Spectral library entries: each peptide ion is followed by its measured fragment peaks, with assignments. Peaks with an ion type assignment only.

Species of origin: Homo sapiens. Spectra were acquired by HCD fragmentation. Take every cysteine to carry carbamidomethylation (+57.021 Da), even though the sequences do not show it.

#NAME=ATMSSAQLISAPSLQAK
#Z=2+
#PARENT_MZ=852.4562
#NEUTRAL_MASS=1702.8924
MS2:
173.0924,5 b2
218.1500,4 y2
286.1230,5 b3-18
346.2100,8 y3
374.1660,3 internal SSAQ
426.2352,10 internal PSLQ
459.2937,4 y4
460.1884,10 b5-18
497.2747,4 internal PSLQA
531.2232,11 b6-18
643.3774,86 y6
659.2808,5 b7-18
677.2937,14 b7
714.4160,33 y7
772.3690,5 b8-18
790.3744,11 b8
801.4492,100 y8
903.4587,3 b9
914.5338,70 y9
1027.6143,36 y10
1138.6469,10 y11-17
1155.6732,20 y11
1226.7141,12 y12
1400.7708,4 y14
Reliability: confident

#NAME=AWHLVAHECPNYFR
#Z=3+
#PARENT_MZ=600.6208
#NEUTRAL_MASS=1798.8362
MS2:
133.0430,16 immonium C(cam)
136.0756,47 immonium Y
175.1187,17 y1
230.1293,32 a2
258.1230,17 b2
348.6771,18 y5^2
395.1821,33 b3
408.2186,11 b7^2
421.2562,18 internal HLVA
508.2698,14 b4
514.9149,52 y12^3
515.2488,62 y12^3+i
561.7421,33 y8^2
597.2569,19 y9^2
646.7936,21 y10^2
678.3690,11 b6
696.3455,100 y5
703.3364,39 y11^2
703.8351,42 y11^2+i
771.8646,50 y12^2
856.3743,45 y6
985.4184,42 y7
1122.4708,15 y8
1193.5134,20 y9
1292.5842,14 y10
Reliability: confident

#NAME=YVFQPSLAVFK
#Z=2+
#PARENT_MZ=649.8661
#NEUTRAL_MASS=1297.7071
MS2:
120.0821,34 immonium F
129.1040,1 y1-18
130.0875,2 y1-17
136.0769,42 immonium Y
147.1145,3 y1
185.0949,1 internal PS
201.1243,2 internal SL
235.1461,81 a2
248.1407,2 internal FQ-28
263.1414,63 b2
276.1368,34 internal FQ
294.1854,4 y2
298.1793,2 internal PSL
369.2167,14 internal PSLA
393.2549,3 y3
410.2129,6 b3
464.2932,8 y4
468.2889,12 internal PSLAV
538.2748,2 b4
615.3618,3 internal PSLAVF
664.4131,2 y6
761.4617,100 y7
871.5238,3 y8-18
872.4980,14 y8-17
889.5225,6 y8
1036.5922,36 y9
Reliability: confident

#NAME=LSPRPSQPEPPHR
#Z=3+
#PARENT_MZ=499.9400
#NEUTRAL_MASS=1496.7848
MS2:
110.0711,2 immonium H
173.1284,22 a2
175.1188,11 y1
199.1075,8 internal PE-28
201.1232,16 b2
227.1024,12 internal PE
235.1182,2 internal PH
253.6451,16 y4^2
254.1624,8 internal PR
312.1764,2 y2
366.6924,6 y6^2
374.7093,3 b7-18^2
383.7150,3 b7^2
392.2037,2 y3-17
409.2302,12 y3
438.2483,2 internal SPRP
454.2770,2 b4
488.2714,4 y4-18
489.2560,6 y4-17
506.2832,100 y4
566.3041,21 internal PRPSQ
635.3268,5 y5
638.3643,3 b6
640.3342,4 y11-18^2
640.8290,13 y11-17^2
649.3416,81 y11^2
653.3341,3 b12-18^2
684.3469,4 y12-17^2
692.8575,22 y12^2
732.3778,23 y6
738.4242,11 a7
748.4066,2 b7-18
766.4202,31 b7
964.5220,2 a9
992.5165,5 b9
1044.5225,7 y9
Reliability: fairly confident

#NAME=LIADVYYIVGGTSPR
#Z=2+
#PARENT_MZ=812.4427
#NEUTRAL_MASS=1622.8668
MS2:
136.0759,9 immonium Y
175.1193,12 y1
199.1802,68 a2
213.1599,8 internal IV
227.1751,49 b2
255.1453,4 y2-17
263.1392,3 internal VY
272.1711,13 y2
286.1395,19 internal ADV
298.2116,7 b3
300.1561,11 internal IAD
359.2020,9 y3
399.2238,22 internal IADV
413.2401,26 b4
440.2172,4 internal YYI
460.2516,3 y4
484.3140,12 a5
512.3063,10 b5
517.2669,15 y5
574.2928,63 y6
673.3621,44 y7
786.4460,45 y8
838.4305,8 b7
949.5101,71 y9
1112.5743,100 y10
1211.6362,19 y11
1326.6737,20 y12
1397.7026,39 y13
Reliability: confident